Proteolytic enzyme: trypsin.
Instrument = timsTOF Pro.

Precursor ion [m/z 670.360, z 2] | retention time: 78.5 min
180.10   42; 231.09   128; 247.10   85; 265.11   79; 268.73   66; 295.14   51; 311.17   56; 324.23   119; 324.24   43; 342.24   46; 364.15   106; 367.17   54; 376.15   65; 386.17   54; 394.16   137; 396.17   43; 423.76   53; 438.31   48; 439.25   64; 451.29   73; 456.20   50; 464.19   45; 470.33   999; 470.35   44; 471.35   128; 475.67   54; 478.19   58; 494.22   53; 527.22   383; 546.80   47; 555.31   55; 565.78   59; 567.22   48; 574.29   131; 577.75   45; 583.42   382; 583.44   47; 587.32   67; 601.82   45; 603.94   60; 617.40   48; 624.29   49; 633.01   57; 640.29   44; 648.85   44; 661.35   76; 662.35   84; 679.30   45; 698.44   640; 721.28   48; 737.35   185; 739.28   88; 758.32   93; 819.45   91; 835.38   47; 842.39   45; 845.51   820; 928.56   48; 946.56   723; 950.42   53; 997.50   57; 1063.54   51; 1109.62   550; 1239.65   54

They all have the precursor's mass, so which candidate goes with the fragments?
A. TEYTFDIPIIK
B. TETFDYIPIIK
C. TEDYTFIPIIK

Option A: TEYTFDIPIIK. For the b and y ions, the match counts are 9 for A, 5 for B and 5 for C.

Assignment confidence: near certain
What each peak is: 470.33 -> y_4; 583.42 -> y_5; 698.44 -> y_6; 845.51 -> y_7; 946.56 -> y_8; 1109.62 -> y_9; 555.31 -> y_9^2; 231.09 -> b_2; 394.16 -> b_3; 928.56 -> y_8-H2O; 546.80 -> y_9-NH3^2; 376.15 -> b_3-H2O; 739.28 -> b_6-H2O; 661.35 -> p-H2O^2; 247.10 -> internal YT-H2O; 265.11 -> internal YT; 324.23 -> internal IPI; 364.15 -> internal TFD; 439.25 -> internal DIPI